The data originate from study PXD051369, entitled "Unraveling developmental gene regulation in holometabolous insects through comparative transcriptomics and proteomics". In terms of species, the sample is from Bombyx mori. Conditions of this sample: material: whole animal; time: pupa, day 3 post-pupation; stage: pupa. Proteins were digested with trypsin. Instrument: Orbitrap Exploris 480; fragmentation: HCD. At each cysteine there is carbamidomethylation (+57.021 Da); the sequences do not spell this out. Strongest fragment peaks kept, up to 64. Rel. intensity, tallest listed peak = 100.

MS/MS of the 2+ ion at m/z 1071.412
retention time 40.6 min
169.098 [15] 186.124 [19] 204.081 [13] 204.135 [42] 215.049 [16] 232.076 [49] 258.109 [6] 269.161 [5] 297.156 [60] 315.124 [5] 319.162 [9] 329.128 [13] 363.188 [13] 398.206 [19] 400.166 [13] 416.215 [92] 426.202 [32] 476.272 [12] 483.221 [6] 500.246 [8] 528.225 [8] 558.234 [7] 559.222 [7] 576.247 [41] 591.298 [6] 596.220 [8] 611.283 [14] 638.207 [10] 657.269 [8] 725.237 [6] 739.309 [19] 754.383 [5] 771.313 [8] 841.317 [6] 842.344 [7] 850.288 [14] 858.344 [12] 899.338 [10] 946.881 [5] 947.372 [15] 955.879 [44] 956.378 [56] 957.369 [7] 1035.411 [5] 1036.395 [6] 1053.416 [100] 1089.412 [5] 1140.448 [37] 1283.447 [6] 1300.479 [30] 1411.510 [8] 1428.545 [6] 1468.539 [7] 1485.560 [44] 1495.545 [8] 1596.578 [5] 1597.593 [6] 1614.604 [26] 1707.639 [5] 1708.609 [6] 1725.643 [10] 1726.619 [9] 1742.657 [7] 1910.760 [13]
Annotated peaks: y2+ (204.14); y3+ (319.16); y4+ (416.22); y5+ (576.25); y6+ (739.31); y7+ (899.34); y9+ (1053.42); y10+ (1140.45); y11+ (1300.48); y12+ (1428.55); y13+ (1485.56); y14+ (1614.60); y15+ (1742.66); y17+ (1910.76); y17++ (955.88); b2+ (232.08); b3+ (329.13); b4+ (400.17); b5+ (528.23); b6+ (657.27); b8+ (842.34); b10+ (1089.41); b15+ (1726.62); y2-H2O+ (186.12); y4-H2O+ (398.21); y5-H2O+ (558.23); y5-NH3+ (559.22); y9-H2O+ (1035.41); y9-NH3+ (1036.40); y11-NH3+ (1283.45); y12-NH3+ (1411.51); y13-NH3+ (1468.54); y14-H2O+ (1596.58); y15-NH3+ (1725.64); y17-H2O++ (946.88); y17-NH3++ (947.37); b15-H2O+ (1708.61); a2+ (204.08); int. PA (169.10); int. QE (258.11); int. PAQ (297.16); int. PAQE (426.20); int. PAQEG (483.22); int. PAQEGQ (611.28); int. PGCYC (638.21); y17++ isotope (956.38); y14-H2O+ isotope (1597.59)
Leading candidate: ACPAQEGQCSPGCYCPDGK
Posterior probability: 0.99
Bonds covered: 15 of 18 | Protein: Hemocytin (P98092) | Precursor neutral mass: 2140.809 Da | Residues the ladder does not order: A1-C2, P11-G12, G18-K19